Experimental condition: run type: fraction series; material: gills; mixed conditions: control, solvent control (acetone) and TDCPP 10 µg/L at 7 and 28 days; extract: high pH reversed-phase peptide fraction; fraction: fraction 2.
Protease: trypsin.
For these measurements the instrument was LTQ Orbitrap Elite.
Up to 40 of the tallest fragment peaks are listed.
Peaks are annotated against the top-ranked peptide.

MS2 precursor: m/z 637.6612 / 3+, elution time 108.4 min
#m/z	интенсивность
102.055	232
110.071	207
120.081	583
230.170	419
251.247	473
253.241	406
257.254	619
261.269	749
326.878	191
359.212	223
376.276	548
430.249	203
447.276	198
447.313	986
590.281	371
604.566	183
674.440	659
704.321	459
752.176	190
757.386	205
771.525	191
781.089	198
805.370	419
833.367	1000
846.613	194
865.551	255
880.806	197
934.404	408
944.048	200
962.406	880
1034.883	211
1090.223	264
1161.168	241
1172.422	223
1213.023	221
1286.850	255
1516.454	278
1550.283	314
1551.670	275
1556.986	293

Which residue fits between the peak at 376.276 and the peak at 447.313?
Here the gap is 71.037, a match for alanine (A) with its residue mass of 71.037.

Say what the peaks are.
102.055 [immonium E], 120.081 [immonium F], 230.170 [cleaved tag], 359.212 [b1], 376.276 [y1], 430.249 [b2], 447.313 [y2], 590.281 [b3], 674.440 [y4], 704.321 [b4], 805.370 [a5], 833.367 [b5], 962.406 [b6]

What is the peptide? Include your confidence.
(tmt)-EAC(cam)NEEFQNLAK(tmt) - high